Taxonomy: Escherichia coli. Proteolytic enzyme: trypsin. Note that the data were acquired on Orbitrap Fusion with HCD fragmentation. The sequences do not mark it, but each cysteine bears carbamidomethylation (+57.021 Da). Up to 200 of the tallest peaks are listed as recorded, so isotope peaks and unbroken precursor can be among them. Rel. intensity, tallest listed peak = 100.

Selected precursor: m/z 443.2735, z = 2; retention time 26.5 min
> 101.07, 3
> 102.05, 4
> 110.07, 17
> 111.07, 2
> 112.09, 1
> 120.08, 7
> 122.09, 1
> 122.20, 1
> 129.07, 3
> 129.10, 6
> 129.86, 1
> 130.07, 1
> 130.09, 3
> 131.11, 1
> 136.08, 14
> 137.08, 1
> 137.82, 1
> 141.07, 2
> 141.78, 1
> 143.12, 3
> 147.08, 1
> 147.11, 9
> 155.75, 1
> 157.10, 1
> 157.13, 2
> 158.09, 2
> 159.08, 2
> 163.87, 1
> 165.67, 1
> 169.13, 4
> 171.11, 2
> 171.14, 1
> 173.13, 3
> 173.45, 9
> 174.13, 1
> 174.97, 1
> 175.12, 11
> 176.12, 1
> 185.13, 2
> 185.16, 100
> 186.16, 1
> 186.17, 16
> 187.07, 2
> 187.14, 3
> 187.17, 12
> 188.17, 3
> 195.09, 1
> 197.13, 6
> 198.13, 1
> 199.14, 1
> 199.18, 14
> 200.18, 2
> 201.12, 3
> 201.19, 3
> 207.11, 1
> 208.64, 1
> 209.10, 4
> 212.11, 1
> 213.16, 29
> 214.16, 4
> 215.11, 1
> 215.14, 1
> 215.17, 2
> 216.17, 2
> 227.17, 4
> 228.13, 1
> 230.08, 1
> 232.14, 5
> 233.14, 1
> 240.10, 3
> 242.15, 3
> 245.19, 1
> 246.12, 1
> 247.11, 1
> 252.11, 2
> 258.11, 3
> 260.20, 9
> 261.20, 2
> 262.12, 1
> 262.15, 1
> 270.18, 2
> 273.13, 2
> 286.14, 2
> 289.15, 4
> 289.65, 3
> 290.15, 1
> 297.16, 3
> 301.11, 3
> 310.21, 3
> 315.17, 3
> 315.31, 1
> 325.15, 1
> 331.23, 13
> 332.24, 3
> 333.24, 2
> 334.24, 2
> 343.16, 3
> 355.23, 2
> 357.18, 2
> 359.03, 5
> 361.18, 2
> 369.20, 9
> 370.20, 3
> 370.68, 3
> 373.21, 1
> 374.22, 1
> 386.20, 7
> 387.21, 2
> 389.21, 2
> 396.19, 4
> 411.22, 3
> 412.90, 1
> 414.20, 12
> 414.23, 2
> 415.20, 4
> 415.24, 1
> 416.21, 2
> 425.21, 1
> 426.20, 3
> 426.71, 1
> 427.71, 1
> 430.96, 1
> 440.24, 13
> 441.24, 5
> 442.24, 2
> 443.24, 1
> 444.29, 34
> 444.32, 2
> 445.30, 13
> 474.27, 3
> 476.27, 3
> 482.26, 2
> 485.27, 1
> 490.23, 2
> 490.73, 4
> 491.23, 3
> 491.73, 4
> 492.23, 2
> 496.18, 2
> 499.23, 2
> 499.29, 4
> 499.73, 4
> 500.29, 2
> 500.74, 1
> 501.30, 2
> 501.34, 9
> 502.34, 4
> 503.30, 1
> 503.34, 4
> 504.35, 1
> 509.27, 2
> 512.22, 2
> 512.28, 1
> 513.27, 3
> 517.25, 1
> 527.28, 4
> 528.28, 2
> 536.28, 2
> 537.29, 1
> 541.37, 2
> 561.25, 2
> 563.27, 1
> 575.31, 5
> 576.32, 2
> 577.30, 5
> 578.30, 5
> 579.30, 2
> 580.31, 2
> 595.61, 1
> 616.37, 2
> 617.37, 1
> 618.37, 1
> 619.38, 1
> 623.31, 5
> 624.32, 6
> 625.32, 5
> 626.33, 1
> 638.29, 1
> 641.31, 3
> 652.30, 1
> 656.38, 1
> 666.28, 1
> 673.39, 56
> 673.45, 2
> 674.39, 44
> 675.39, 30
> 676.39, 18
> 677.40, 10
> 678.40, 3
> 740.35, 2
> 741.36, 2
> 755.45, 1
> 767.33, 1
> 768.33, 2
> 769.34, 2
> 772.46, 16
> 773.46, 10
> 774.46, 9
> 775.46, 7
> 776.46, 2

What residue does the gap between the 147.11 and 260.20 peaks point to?
Spacing 113.09 -> leucine or isoleucine (L/I), residue mass 113.08.

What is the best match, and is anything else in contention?
IVGDGIAIK
Est. probability: 0.99

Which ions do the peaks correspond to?
a2 185.16, y7 673.39, y7 M+1 674.39, y7 M+2 675.39, b2 213.16, y7 M+3 676.39, y8 772.46, a2 M+1 186.17, y3 331.23, y8 M+1 773.46, y2 260.20, y8 M+2 774.46, y5 501.34, y1 147.11, y8 M+3 775.46, y1-H2O 129.10, y5 M+1 502.34, b2 M+1 214.16, y1-NH3 130.09, internal-GI-CO 143.12, y3 M+1 332.24, internal-GIA 242.15, internal-GDGI 343.16, internal-DGIA 357.18, internal-GI 171.11, y6 616.37, internal-IA 185.13, internal-IA-CO 157.13, y2 M+1 261.20, b3 270.18, internal-GIAI 355.23, internal-DGI 286.14, y6 M+1 617.37, internal-VG 157.10, internal-GDG 230.08

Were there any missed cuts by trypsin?
No, none.

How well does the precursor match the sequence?
Error -0.8 ppm vs. calculated m/z 443.2738.

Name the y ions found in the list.
y1, y2, y3, y5, y6, y7 and y8.

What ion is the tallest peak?
The peak at m/z 185.16 is a2: the first 2 residues (IV), charge 1+, minus CO.